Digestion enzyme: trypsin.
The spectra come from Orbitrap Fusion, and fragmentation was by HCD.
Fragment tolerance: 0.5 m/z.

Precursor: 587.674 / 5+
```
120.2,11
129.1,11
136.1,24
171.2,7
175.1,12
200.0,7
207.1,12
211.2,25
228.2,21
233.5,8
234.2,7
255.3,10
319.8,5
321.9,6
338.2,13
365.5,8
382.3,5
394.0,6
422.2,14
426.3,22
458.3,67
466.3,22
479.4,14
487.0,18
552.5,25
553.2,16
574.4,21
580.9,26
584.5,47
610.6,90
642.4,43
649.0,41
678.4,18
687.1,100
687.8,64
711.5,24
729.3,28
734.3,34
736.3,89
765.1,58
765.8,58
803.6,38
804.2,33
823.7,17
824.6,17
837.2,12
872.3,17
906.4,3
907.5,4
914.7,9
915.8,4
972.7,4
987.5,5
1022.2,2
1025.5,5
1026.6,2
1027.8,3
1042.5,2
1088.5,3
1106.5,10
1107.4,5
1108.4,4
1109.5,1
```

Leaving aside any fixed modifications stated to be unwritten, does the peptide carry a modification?
Negative.

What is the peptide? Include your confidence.
ARPTTDSFDDYPPRRGDDSFGDKYR 0.99

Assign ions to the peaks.
mz,ion
120.2,Imm-F
136.1,Imm-Y
175.1,y1
211.2,b2-NH3
228.2,b2
319.8,y5++
321.9,b6++
338.2,y2
426.3,b4
466.3,y3
610.6,y15+++
642.4,b6
649.0,y16+++
687.1,y17+++
729.3,b7
736.3,y12++ or y18+++
765.1,y19+++
803.6,y20+++
837.2,y21+++
972.7,y16++
987.5,y8
1088.5,b10-H2O
1106.5,b10
1107.4,b10 13C